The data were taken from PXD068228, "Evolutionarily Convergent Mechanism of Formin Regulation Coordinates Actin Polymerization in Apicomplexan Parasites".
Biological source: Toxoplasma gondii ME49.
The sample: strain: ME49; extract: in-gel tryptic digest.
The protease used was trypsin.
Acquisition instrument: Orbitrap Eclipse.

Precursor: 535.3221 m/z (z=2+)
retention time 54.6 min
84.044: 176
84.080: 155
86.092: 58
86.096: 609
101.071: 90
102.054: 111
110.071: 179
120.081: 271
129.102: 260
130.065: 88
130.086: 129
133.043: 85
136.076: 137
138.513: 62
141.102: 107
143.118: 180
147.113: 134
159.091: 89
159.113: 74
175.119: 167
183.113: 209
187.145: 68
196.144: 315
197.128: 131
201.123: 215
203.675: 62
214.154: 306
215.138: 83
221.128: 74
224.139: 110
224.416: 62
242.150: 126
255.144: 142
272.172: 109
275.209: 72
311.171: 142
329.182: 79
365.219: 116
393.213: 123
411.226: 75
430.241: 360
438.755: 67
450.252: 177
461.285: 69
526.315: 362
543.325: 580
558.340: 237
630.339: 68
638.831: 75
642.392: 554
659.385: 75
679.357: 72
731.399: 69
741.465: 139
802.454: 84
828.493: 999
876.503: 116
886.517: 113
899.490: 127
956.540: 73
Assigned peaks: 175.119 y1 | 272.172 y2 | 430.241 y4 | 543.325 y5 | 642.392 y6 | 741.465 y7 | 828.493 y8 | 242.150 b2 | 329.182 b3 | 255.144 y2-NH3 | 224.139 b2-H2O | 311.171 b3-H2O | 411.226 b4-NH3 | 101.071 a1 | 214.154 a2 | 526.315 precursor-H2O^2+ | 183.113 internal-LS-H2O | 201.123 internal-LS | 84.044 imm(Q-NH3) | 86.096 imm(L/I)
Sequences that fit:
1. QLSVVISAPR 99%
Formula: C47H84N14O14
Precursor error: +0.5 ppm
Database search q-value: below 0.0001
Protein: Chorein N-terminal domain-containing protein (TGME49_291180, S8F0C5)
Taxon: Toxoplasma gondii
Observed mass: 1068.630 Da
Order not fixed by the main ion series: Q1-L2, S7-A8